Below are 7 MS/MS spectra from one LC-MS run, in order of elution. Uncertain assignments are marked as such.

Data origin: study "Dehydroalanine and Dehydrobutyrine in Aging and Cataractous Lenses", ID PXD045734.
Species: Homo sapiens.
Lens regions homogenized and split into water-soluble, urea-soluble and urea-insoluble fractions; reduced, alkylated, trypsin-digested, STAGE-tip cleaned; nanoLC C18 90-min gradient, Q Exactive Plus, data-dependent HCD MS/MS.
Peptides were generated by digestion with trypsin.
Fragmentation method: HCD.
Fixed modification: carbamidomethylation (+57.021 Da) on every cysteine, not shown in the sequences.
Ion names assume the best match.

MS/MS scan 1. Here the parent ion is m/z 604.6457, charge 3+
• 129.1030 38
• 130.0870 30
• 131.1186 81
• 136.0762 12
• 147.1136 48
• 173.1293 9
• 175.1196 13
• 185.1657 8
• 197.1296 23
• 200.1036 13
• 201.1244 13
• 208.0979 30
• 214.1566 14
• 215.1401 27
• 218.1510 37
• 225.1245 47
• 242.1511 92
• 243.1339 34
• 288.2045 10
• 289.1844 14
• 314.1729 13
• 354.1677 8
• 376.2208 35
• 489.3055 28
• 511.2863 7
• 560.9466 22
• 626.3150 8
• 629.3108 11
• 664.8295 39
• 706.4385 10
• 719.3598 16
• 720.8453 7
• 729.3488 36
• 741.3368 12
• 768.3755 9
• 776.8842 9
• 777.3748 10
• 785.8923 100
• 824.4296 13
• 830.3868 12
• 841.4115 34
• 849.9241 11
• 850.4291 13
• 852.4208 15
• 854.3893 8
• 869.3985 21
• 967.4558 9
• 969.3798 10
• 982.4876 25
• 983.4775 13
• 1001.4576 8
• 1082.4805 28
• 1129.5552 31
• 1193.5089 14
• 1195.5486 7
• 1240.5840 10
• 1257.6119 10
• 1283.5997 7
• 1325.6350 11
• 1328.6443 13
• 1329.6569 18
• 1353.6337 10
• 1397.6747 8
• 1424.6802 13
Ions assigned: [(147.1136, "y1 +K"), (218.1510, "y2 +A"), (376.2208, "y4 +SA"), (489.3055, "y5 +I"), (626.3150, "y6 +D[Cation:Na]"), (741.3368, "y7 +D"), (869.3985, "y8 +Q"), (982.4876, "y9 +L"), (1129.5552, "y10 +F"), (1257.6119, "y11 +Q"), (629.3108, "y11 2+"), (1328.6443, "y12 +A"), (664.8295, "y12 2+"), (729.3488, "y13 2+ +E"), (785.8923, "y14 2+ +L"), (849.9241, "y15 2+ +Q"), (242.1511, "b2 +LQ"), (129.1030, "y1-H2O"), (130.0870, "y1-NH3"), (201.1244, "y2-NH3"), (1240.5840, "y11-NH3"), (776.8842, "y14-H2O 2+"), (777.3748, "y14-NH3 2+"), (841.4115, "y15-NH3 2+"), (225.1245, "b2-NH3"), (214.1566, "a2"), (200.1036, "internal AQ"), (215.1401, "internal LE-CO"), (243.1339, "internal LE"), (314.1729, "internal LEA"), (850.4291, "y15 2+ iso1"), (1329.6569, "y12 iso1")]
Top hit: LQLEAQFLQDDISAAK with a sodium ion in place of a proton (+21.982 Da); the site is not settled
Est. probability: 90%
Observed mass: 1810.915 Da

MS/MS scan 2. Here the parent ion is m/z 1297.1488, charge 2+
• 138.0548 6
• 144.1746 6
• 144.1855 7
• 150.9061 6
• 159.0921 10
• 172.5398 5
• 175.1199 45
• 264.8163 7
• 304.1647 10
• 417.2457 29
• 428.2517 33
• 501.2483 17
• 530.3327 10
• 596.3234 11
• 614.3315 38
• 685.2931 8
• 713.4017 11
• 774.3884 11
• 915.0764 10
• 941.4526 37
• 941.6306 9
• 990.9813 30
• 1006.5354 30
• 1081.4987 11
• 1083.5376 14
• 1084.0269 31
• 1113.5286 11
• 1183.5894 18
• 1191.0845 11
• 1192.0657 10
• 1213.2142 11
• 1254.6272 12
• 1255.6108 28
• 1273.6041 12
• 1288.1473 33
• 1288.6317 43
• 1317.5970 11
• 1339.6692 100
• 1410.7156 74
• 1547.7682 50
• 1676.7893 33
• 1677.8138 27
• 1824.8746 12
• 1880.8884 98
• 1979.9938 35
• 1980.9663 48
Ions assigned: [(175.1199, "y1 +R"), (304.1647, "y2 +E"), (417.2457, "y3 +L"), (530.3327, "y4 +I"), (1006.5354, "y8"), (1339.6692, "y11 +GFQ[Deamidated]"), (1410.7156, "y12 +A"), (1547.7682, "y13 +H"), (774.3884, "y13 2+"), (1676.7893, "y14 +E"), (1880.8884, "y16 +GF"), (1979.9938, "y17 +V"), (1083.5376, "y18 2+ +W"), (1191.0845, "y21 2+ +SGA"), (428.2517, "b5"), (614.3315, "b6 +W"), (713.4017, "b7 +V"), (1183.5894, "b11"), (1254.6272, "b12 +A"), (596.3234, "b6-H2O"), (1288.1473, "precursor-H2O 2+"), (1288.6317, "precursor-NH3 2+"), (159.0921, "Imm-W")]
Top hit: VLSGAWVGFEHAGFQ[Deamidated]GQQYILER
Est. probability: 95%
Formula: C120H173N31O34
Observed mass: 2592.283 Da

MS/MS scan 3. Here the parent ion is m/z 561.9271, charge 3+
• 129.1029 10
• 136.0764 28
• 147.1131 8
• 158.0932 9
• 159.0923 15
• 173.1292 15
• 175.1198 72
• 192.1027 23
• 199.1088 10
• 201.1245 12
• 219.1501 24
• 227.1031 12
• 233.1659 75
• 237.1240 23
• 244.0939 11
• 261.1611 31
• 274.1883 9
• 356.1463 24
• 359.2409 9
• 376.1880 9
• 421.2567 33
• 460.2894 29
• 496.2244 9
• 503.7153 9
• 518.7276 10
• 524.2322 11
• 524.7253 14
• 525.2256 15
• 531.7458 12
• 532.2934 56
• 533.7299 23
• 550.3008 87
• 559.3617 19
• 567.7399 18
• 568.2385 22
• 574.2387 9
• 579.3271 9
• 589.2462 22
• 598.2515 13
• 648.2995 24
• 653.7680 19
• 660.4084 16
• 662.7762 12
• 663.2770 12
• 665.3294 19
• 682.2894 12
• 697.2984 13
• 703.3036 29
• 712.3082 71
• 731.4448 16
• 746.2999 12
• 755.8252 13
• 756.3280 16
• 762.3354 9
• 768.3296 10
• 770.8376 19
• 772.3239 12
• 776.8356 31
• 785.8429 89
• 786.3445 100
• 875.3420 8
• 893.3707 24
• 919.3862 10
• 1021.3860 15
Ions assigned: [(175.1198, "y1 +R"), (274.1883, "y2 +V"), (421.2567, "y3 +F"), (550.3008, "y4 +E"), (665.3294, "y5 +D"), (598.2515, "y9 2+"), (662.7762, "y10 2+ +E"), (712.3082, "y11 2+ +V"), (785.8429, "y12 2+ +F"), (524.2322, "y12 3+"), (261.1611, "b2 +IF"), (158.0932, "y1-NH3"), (532.2934, "y4-H2O"), (648.2995, "y5-NH3"), (589.2462, "y9-H2O 2+"), (653.7680, "y10-H2O 2+"), (703.3036, "y11-H2O 2+"), (776.8356, "y12-H2O 2+"), (233.1659, "a2"), (173.1292, "internal SI-CO"), (201.1245, "internal SI"), (376.1880, "internal FVE"), (136.0764, "Imm-Y"), (663.2770, "y10 2+ iso1"), (786.3445, "y12 2+ iso1")]
Top hit: IFVEESIYDEFVR and a calcium ion in place of two protons (+37.947 Da), position not fixed by the fragments
Est. probability: 90%
Observed mass: 1682.759 Da

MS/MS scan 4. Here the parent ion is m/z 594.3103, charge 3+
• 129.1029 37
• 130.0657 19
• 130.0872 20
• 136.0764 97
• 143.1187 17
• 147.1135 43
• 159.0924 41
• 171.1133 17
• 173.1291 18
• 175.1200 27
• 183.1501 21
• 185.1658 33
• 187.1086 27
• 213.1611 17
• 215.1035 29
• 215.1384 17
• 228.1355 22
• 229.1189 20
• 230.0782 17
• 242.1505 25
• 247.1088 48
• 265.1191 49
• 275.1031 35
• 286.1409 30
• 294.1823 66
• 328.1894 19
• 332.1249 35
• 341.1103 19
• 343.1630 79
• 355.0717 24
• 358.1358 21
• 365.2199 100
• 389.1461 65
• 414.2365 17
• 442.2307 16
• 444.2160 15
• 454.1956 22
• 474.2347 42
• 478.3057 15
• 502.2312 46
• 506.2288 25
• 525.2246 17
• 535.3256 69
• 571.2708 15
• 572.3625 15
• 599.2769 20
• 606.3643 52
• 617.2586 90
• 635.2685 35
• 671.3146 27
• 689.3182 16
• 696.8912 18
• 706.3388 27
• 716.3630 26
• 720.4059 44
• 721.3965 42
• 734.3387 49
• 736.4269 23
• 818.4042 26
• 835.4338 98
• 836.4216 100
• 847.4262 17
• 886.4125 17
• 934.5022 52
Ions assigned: [(147.1135, "y1 +K"), (294.1823, "y2 +F"), (365.2199, "y3 +A"), (478.3057, "y4 +I"), (535.3256, "y5 +G"), (606.3643, "y6 +A"), (720.4059, "y7 +N"), (835.4338, "y8 +N[Deamidated]"), (934.5022, "y9 +V"), (635.2685, "b6"), (734.3387, "b7 +V"), (847.4262, "b8 +L"), (129.1029, "y1-H2O"), (130.0872, "y1-NH3"), (818.4042, "y8-NH3"), (275.1031, "b2-H2O"), (332.1249, "b3-H2O"), (389.1461, "b4-H2O"), (502.2312, "b5-H2O"), (617.2586, "b6-H2O"), (265.1191, "a2"), (706.3388, "a7"), (143.1187, "internal GL-CO"), (171.1133, "internal GL"), (185.1658, "internal VL-CO"), (187.1086, "internal DV-CO"), (213.1611, "internal VL"), (215.1035, "internal DV"), (228.1355, "internal GGL"), (229.1189, "internal LD"), (230.0782, "internal N[Deamidated]N"), (242.1505, "internal AGI"), (286.1409, "internal GLD"), (328.1894, "internal LDV"), (343.1630, "internal GGLD"), (358.1358, "internal N[Deamidated]NAG"), (442.2307, "internal LVN[Deamidated]N"), (136.0764, "Imm-Y")]
Top hit: EYGGLDVLVN[Deamidated]NAGIAFK
Est. probability: 60%
Could also be: EYGGLDVLVNN[Deamidated]AGIAFK - 40%
Too few site-determining ions to place the modification firmly.
Observed mass: 1779.909 Da

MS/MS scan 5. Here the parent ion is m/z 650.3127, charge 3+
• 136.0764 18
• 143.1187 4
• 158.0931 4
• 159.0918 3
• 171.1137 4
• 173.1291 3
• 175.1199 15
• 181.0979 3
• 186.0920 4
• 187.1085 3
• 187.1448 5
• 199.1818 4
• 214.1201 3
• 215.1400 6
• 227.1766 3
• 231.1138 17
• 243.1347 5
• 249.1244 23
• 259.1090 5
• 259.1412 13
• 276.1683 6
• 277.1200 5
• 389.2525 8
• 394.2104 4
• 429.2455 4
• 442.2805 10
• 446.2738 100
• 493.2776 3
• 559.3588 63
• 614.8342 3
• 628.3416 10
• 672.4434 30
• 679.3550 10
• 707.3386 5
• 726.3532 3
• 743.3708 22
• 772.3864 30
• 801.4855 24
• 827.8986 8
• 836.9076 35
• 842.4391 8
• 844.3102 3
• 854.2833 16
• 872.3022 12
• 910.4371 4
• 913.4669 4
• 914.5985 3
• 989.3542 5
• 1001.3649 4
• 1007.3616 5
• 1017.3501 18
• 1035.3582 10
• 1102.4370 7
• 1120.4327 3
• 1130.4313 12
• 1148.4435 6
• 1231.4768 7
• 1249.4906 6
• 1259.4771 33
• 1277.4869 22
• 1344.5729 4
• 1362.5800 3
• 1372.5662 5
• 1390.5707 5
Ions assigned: [(175.1199, "y1 +R"), (276.1683, "y2 +T"), (389.2525, "y3 +I"), (446.2738, "y4 +G"), (559.3588, "y5 +L"), (672.4434, "y6 +I"), (801.4855, "y7 +E"), (614.8342, "y10 2+ +E[Cation:Na]YL"), (679.3550, "y11 2+ +E"), (772.3864, "y13 2+ +GE"), (836.9076, "y14 2+ +E"), (910.4371, "y15 2+ +F"), (277.1200, "b2 +EF"), (872.3022, "b7"), (1035.3582, "b8 +Y"), (1148.4435, "b9 +L"), (1277.4869, "b10 +E"), (1390.5707, "b11 +I"), (158.0931, "y1-NH3"), (259.1412, "y2-NH3"), (429.2455, "y4-NH3"), (827.8986, "y14-H2O 2+"), (259.1090, "b2-H2O"), (854.2833, "b7-H2O"), (1017.3501, "b8-H2O"), (1130.4313, "b9-H2O"), (1259.4771, "b10-H2O"), (1372.5662, "b11-H2O"), (249.1244, "a2"), (1007.3616, "a8"), (1249.4906, "a10"), (1362.5800, "a11"), (143.1187, "internal LG-CO"), (171.1137, "internal LG"), (187.1448, "internal IT-CO"), (199.1818, "internal IL-CO"), (215.1400, "internal IT"), (227.1766, "internal IL"), (243.1347, "internal LE"), (136.0764, "Imm-Y")]
Top hit: EFEGEEEYLEILGITR with a sodium ion in place of a proton (+21.982 Da) (unlocalised)
Est. probability: 90%
Observed mass: 1947.916 Da

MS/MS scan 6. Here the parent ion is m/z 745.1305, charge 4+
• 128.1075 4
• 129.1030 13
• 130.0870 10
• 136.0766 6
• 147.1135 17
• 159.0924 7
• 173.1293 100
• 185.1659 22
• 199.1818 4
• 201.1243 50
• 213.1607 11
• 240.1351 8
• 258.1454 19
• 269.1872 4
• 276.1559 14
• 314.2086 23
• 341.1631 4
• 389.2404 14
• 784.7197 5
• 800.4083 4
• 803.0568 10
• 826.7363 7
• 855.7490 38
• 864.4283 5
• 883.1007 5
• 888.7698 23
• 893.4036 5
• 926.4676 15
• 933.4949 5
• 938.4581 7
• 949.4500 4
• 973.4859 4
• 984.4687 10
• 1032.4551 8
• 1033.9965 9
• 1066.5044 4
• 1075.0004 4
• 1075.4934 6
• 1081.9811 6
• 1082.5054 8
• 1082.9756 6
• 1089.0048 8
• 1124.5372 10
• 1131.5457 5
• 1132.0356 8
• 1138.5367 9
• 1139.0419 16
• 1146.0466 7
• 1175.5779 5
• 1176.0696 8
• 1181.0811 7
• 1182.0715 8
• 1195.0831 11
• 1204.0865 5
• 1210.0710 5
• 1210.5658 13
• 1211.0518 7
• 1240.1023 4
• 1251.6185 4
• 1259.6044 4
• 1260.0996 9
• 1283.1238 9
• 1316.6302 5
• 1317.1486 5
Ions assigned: [(147.1135, "y1 +K"), (276.1559, "y2 +E"), (389.2404, "y3 +L"), (984.4687, "y16 2+"), (1033.9965, "y17 2+ +V"), (1175.5779, "y19 2+ +PW"), (1204.0865, "y20 2+ +G"), (803.0568, "y20 3+"), (826.7363, "y21 3+ +A"), (1283.1238, "y22 2+ +S"), (855.7490, "y22 3+"), (888.7698, "y23 3+ +V"), (926.4676, "y24 3+ +I"), (201.1243, "b2 +SI"), (314.2086, "b3 +I"), (129.1030, "y1-H2O"), (130.0870, "y1-NH3"), (258.1454, "y2-H2O"), (1195.0831, "y20-H2O 2+"), (173.1293, "a2"), (185.1659, "internal IV-CO"), (213.1607, "internal IV"), (341.1631, "internal GPW"), (159.0924, "Imm-W"), (1176.0696, "y19 2+ iso1")]
Top hit: SIIVSAGPWVAFEQSNFRGEMFILEK, carrying a sodium ion in place of a proton (+21.982 Da) at an undetermined site
Est. probability: 40%
Observed mass: 2976.493 Da

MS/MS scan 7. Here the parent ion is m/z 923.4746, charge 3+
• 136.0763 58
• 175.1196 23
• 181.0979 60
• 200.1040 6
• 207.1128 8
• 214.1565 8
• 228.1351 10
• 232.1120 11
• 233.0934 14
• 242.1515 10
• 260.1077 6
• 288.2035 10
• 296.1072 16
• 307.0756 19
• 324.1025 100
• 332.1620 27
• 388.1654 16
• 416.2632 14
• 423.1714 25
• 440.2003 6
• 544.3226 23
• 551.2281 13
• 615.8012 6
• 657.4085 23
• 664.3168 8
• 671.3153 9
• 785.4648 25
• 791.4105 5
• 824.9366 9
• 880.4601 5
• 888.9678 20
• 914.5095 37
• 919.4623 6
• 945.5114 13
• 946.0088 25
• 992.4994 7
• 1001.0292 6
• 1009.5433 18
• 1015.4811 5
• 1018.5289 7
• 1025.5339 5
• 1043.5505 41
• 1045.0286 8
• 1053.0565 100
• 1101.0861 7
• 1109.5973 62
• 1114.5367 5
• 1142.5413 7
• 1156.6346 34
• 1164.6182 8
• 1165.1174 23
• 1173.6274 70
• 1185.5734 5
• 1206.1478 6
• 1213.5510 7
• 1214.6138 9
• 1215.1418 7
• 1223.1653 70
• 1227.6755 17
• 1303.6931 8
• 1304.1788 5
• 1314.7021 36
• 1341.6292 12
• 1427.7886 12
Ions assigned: none
Top hit: no confident match
Observed mass: 2767.402 Da